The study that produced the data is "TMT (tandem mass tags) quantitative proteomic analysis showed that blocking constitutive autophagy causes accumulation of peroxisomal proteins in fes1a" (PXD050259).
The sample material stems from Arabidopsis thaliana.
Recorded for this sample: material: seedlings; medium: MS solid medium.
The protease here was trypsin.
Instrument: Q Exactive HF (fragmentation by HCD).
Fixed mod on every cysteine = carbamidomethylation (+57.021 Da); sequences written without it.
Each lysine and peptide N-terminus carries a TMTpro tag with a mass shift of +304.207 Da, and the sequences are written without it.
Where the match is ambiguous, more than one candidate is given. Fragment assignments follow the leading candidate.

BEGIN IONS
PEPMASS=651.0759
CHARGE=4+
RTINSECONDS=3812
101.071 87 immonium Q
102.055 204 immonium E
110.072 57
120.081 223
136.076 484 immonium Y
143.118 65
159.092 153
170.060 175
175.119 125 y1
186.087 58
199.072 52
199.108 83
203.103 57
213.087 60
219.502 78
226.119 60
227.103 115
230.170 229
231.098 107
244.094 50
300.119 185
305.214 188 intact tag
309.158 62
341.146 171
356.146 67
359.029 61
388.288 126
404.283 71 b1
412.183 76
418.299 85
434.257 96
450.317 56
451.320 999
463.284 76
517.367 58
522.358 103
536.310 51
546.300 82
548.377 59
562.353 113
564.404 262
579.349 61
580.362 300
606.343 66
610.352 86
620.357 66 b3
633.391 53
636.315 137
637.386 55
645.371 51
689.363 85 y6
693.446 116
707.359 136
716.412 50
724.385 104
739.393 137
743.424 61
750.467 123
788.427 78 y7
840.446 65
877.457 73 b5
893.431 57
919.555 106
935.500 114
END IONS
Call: VSEQEVGM[+15.9949]YQNEVVESQGIR [90%]
Modified residues: oxidation on M8
Molecular formula: C103[13C]7H178N28[15N]2O40S
Theoretical neutral mass: 2600.2713 Da
Precursor mass error: +1.2 ppm
Intensity explained: 19%
Cleavages seen: 6 of 19
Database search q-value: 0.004